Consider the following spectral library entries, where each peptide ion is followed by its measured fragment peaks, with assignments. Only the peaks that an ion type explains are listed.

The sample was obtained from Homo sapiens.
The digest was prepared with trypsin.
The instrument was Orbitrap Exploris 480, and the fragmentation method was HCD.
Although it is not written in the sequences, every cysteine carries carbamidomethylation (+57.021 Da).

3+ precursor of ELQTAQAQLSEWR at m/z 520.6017
<peaks>
159.09(13) <Imm-W>
175.12(19) <y1>
200.10(27) <AQ internal>
215.14(29) <a2>
225.12(18) <b2-H2O>
353.18(19) <b3-H2O>
361.20(49) <y2>
436.22(15) <y7-H2O++>
454.23(14) <b4-H2O>
490.24(21) <y3>
525.27(15) <b5-H2O>
543.28(12) <b5>
577.27(100) <y4>
671.33(12) <b6>
690.36(87) <y5>
801.39(18) <y6-NH3>
818.42(31) <y6>
889.45(24) <y7>
</peaks>
Confidence in the match: 0.90

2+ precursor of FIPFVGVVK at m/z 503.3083
<peaks>
120.08(72) <Imm-F>
129.10(17) <y1-H2O>
147.11(23) <y1>
233.17(99) <a2>
373.23(86) <y7++>
401.22(16) <PFVG internal>
500.29(22) <PFVGV internal>
599.36(13) <PFVGVV internal>
648.41(27) <y6>
745.46(100) <y7>
</peaks>
Confidence in the match: 0.98

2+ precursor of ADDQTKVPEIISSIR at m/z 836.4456
<peaks>
175.12(7) <y1>
216.10(3) <DQ-CO internal>
230.15(5) <TK internal>
244.09(5) <DQ internal>
430.16(6) <b4>
462.27(4) <y4>
513.20(5) <b5-H2O>
514.18(3) <b5-NH3>
531.20(12) <b5>
659.30(6) <b6>
677.40(3) <y12-NH3++>
688.44(3) <y6>
740.36(8) <b7-H2O>
743.42(10) <y13++>
758.37(30) <b7>
827.44(7) <prec-H2O++>
914.53(100) <y8>
1013.60(29) <y9>
1141.70(13) <y10>
1242.75(9) <y11>
</peaks>
Confidence in the match: 0.90